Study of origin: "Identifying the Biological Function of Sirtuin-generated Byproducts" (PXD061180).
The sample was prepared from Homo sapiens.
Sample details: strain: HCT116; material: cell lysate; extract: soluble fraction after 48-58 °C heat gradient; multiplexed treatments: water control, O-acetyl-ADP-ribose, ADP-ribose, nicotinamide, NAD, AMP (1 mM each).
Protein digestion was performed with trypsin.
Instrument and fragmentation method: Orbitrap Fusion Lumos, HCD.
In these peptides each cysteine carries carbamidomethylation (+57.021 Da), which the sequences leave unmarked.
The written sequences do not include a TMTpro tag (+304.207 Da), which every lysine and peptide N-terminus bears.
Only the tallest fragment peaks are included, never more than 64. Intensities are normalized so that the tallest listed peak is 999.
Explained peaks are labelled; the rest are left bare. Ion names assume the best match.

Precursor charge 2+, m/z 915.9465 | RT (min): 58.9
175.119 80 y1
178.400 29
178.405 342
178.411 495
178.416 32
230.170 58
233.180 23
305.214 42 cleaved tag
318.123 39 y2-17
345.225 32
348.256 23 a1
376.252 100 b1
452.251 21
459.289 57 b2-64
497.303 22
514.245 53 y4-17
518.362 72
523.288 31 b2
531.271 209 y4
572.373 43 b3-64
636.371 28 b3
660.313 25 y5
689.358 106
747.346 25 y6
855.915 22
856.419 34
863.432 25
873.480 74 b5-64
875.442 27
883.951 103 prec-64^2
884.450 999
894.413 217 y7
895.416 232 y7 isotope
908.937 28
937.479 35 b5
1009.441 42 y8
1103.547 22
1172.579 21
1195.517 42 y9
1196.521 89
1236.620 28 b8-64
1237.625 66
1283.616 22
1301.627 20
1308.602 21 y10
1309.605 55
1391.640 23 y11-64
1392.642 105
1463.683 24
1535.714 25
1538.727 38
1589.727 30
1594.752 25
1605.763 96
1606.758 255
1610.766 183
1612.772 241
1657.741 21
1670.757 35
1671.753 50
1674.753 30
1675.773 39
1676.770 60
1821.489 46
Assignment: AM(ox)IWDFSEPVCR
Chance of being right: 0.99
Modified residues: oxidation on M2
Theoretical neutral mass: 1829.8765 Da
Precursor mass error: +1.1 ppm
Intensity explained: 28%
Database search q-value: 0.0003
Source protein: Probable E3 ubiquitin-protein ligase IRF2BPL (IRF2BPL, Q9H1B7)
Residues: 25-36
Taxon: Homo sapiens
Precursor neutral mass: 1829.878 Da
Order taken from the database: P9-C11